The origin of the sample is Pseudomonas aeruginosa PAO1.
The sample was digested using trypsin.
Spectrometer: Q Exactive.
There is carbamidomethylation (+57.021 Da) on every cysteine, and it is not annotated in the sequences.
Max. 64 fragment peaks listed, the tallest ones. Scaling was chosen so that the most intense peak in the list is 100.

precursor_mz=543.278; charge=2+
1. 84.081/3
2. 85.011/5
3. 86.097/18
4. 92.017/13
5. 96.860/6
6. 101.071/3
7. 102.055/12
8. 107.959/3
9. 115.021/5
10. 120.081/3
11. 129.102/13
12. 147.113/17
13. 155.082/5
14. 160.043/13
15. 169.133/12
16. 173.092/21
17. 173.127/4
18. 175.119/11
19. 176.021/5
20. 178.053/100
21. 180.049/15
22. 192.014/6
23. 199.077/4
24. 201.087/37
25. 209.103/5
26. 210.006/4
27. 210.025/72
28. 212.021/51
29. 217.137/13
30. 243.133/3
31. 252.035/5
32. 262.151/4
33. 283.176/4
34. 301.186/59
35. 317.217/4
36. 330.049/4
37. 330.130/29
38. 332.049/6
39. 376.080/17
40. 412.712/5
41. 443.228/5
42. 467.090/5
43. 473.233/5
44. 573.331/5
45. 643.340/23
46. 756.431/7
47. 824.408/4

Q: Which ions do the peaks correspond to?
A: [(84.081, "imm(K-NH3)"), (86.097, "imm(L/I)"), (102.055, "imm(E)"), (129.102, "y1-H2O"), (147.113, "y1"), (173.092, "a2"), (201.087, "b2"), (283.176, "y3-H2O"), (301.186, "y3"), (330.130, "b3"), (473.233, "y5"), (643.340, "y7"), (756.431, "y8")]

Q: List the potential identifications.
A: AEELVAGDPGK
Match probability: 99%

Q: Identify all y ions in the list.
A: y1, y3, y5, y7 and y8.

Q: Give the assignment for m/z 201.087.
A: m/z 201.087 is labelled b2, which refers to the first 2 residues (AE), charge 1+.

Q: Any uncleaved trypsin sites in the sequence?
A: No missed cleavages.

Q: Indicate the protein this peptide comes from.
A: Cysteine synthase (cysK, Q9I0D3), residues 129 to 139.